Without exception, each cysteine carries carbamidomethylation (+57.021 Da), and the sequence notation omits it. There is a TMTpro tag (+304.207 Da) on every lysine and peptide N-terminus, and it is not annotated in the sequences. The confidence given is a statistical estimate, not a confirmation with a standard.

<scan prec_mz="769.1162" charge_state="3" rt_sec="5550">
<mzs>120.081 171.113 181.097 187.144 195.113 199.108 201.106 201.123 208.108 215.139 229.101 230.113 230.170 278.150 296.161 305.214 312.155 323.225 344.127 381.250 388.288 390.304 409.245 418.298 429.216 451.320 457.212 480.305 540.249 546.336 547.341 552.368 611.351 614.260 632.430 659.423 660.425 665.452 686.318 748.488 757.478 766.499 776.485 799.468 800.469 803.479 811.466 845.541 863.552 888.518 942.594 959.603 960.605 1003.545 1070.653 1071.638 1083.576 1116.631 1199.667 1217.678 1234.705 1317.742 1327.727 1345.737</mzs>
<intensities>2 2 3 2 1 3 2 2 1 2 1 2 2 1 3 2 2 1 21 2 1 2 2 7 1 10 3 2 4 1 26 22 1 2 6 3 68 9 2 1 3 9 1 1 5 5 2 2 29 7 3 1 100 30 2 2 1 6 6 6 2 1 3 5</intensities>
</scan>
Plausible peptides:
  IEIPMDLTQPPTITK (99%)
Modified residues: only the fixed ones | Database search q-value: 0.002 | Observed mass: 2304.327 Da | Residues whose order the peaks leave open: none
What each peak is: 451.320 (y1); 552.368 (y2); 665.452 (y3); 766.499 (y4); 863.552 (y5); 960.605 (y6); 418.298 (b1); 547.341 (b2); 660.425 (b3); 757.478 (b4); 888.518 (b5); 1003.545 (b6); 1116.631 (b7); 1217.678 (b8); 1345.737 (b9); 748.488 (y4-H2O); 845.541 (y5-H2O); 942.594 (y6-H2O); 1070.653 (y7-H2O); 1071.638 (y7-NH3); 1199.667 (b8-H2O); 1327.727 (b9-H2O); 390.304 (a1); 632.430 (a3); 1317.742 (a9); 171.113 (int PT-CO); 181.097 (int PT-H2O); 187.144 (int LT-CO); 195.113 (int PP); 199.108 (int PT); 201.106 (int PM-CO); 215.139 (int LT); 229.101 (int PM); 230.113 (int TQ); 278.150 (int PPT-H2O); 296.161 (int PPT); 344.127 (int PMD); 409.245 (int PPTI); 457.212 (int IPMD); 686.318 (int PMDLTQ); 305.214 (intact tag)

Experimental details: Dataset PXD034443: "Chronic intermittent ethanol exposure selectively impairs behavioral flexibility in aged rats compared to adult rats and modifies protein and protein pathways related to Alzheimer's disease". Sample organism: Rattus norvegicus. Sample details: material: hippocampus; time: aged (70 weeks old at start); tmt mix: ethanol gavage and water gavage rats; fraction: 9. The sample was digested using trypsin. Note that the instrument was Q Exactive HF.